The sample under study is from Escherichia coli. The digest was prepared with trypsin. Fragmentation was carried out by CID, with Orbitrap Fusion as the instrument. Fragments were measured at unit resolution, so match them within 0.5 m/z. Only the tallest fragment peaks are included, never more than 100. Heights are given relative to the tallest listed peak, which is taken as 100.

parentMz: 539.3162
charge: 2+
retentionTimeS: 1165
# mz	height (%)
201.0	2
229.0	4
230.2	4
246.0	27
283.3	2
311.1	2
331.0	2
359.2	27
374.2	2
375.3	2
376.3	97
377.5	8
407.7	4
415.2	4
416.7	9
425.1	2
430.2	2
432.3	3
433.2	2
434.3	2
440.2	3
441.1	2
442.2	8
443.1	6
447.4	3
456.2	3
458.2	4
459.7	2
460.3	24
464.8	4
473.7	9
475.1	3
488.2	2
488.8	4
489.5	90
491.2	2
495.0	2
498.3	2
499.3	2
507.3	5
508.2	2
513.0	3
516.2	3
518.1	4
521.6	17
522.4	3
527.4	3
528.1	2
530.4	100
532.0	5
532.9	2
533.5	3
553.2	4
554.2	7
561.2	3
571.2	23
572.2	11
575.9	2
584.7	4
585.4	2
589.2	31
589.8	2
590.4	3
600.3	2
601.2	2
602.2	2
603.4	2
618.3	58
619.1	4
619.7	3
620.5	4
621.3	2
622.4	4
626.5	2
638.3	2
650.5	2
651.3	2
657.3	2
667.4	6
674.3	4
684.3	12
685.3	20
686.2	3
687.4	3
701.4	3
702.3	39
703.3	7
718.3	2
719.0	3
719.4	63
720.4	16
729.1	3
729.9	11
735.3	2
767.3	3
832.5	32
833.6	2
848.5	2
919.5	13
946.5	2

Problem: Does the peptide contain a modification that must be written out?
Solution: Affirmative: a TMT 6/10/11-plex tag on K7.

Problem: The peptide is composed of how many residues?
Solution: 7 amino acid residues.

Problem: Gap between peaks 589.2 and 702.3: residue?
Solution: The step is 113.1; leucine or isoleucine (L/I) has residue mass 113.1 and matches it.

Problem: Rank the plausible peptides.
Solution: {"MNLTELK[TMT6plex]": "99%"}

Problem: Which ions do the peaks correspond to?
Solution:
530.4	prec-18^2
376.3	y1
489.5	y2
719.4	y4
618.3	y3
702.3	b6
832.5	y5
589.2	b5
359.2	b3
246.0	b2
460.3	b4
571.2	b5-18
685.3	b6-17
720.4	y4 iso1
684.3	b6-18
473.7	y6^2
416.7	y5^2
377.5	y1 iso1
442.2	b4-18
703.3	b6 iso1
674.3	a6
619.1	y3 iso1
229.0	b2-17
701.4	y4-18
686.2	b6-17 iso1
833.6	y5 iso1

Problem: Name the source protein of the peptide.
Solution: Transcription termination factor Rho (rho, P0AG32), residues 1 to 7 (other genes whose proteins hold it: 1).